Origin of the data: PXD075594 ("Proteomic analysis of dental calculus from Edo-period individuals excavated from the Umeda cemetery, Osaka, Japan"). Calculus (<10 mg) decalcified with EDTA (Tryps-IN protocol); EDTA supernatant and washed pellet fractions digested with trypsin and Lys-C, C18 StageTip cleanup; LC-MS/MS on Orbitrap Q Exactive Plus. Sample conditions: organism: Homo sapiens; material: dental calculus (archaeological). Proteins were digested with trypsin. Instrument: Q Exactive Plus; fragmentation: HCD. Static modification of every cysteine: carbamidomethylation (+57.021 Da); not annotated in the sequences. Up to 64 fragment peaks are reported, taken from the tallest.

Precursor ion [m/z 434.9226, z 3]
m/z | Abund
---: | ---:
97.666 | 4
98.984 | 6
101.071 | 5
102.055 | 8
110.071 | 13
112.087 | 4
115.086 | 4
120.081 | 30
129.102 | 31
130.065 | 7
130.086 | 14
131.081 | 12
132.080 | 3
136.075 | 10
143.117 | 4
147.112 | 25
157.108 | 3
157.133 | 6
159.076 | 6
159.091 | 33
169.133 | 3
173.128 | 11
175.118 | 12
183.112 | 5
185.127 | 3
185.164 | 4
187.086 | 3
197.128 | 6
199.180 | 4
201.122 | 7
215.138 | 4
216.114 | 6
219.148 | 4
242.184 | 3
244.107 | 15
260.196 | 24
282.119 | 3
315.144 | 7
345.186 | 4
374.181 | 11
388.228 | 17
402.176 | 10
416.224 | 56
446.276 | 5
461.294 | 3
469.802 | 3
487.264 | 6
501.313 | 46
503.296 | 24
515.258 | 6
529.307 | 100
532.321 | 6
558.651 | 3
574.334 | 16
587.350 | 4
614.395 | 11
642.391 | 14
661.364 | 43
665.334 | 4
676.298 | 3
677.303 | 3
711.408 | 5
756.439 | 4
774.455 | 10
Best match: RTSAILSGAWLK (prob. 99%)
Mods: none
Formula: C59H99N17O16
Precursor error: +0.3 ppm
Share of listed intensity explained: 69%
Backbone bonds with an ion: 8 of 11
Observed mass: 1301.746 Da
Identified fragments:
112.087  Imm-R-NH3
129.102  y1-H2O
130.086  y1-NH3
131.081  SA-CO internal
147.112  y1
157.133  AI-CO internal
159.076  SA internal
159.091  Imm-W
173.128  LS-CO internal
183.112  LS-H2O internal
185.127  AI internal
201.122  LS internal
242.184  y2-H2O
260.196  y2
315.144  GAW internal
345.186  b3
388.228  a4
402.176  SGAW internal
416.224  b4
446.276  y3
501.313  a5
529.307  b5
574.334  y5
614.395  a6
642.391  b6
661.364  y6
711.408  b7-H2O
756.439  y7-H2O
774.455  y7